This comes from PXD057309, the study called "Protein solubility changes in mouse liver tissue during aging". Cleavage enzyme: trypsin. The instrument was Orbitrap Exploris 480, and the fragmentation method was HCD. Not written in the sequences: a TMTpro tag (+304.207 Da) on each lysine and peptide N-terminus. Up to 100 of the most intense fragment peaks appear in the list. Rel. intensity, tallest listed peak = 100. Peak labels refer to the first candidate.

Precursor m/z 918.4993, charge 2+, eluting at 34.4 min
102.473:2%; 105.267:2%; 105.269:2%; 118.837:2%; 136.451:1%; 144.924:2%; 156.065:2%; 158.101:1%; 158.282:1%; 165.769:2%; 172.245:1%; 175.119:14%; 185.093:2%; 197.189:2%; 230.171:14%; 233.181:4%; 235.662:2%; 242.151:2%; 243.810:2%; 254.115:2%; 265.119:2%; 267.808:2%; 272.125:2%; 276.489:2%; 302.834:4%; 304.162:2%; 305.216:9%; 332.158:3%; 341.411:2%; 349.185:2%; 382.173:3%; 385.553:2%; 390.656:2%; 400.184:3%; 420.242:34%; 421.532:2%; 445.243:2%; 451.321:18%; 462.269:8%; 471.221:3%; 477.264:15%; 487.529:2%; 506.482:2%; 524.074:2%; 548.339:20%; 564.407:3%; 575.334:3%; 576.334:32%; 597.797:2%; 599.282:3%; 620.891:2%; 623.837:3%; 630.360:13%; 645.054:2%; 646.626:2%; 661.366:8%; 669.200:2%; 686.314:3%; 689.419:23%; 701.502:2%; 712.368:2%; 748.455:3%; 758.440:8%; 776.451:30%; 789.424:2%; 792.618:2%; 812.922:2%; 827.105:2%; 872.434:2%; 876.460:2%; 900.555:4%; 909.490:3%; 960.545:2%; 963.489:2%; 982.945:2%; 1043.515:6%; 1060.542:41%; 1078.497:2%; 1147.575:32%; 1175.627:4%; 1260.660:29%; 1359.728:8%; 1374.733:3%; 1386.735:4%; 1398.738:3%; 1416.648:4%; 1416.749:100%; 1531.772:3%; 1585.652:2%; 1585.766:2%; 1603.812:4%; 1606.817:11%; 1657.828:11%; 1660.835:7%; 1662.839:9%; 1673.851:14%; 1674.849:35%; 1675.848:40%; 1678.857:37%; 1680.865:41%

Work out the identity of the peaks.
175.12 -> y(1)+ +R | 349.19 -> y(3)+ +SS | 462.27 -> y(4)+ +L | 661.37 -> y(6)+ +AQ | 789.42 -> y(7)+ +Q | 876.46 -> y(8)+ +S | 963.49 -> y(9)+ +S | 1060.54 -> y(10)+ +P | 1147.58 -> y(11)+ +S | 1260.66 -> y(12)+ +L | 1359.73 -> y(13)+ +V | 1416.75 -> y(14)+ +G | 420.24 -> b(1)+ +D | 477.26 -> b(2)+ +G | 576.33 -> b(3)+ +V | 689.42 -> b(4)+ +L | 776.45 -> b(5)+ +S | 960.55 -> b(7)+ +PS | 1175.63 -> b(9)+ +SQ | 1374.73 -> b(11)+ +AQ | 332.16 -> y(3)-NH3+ | 445.24 -> y(4)-NH3+ | 1043.52 -> y(10)-NH3+ | 1398.74 -> y(14)-H2O+ | 758.44 -> b(5)-H2O+ | 548.34 -> a(3)+ | 748.46 -> a(5)+ | 909.49 -> prec-H2O++ | 185.09 -> int(SP) | 242.15 -> int(QL) | 254.12 -> int(SPS-H2O) | 272.13 -> int(SPS) | 400.18 -> int(PSSQ) | 471.22 -> int(PSSQA) | 599.28 -> int(PSSQAQ) | 305.22 -> cleaved tag

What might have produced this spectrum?
1) DGVLSPSSQAQLSSR, probability 0.99

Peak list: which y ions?
y1, y3, y4, y6, y7, y8, y9, y10, y11, y12, y13 and y14.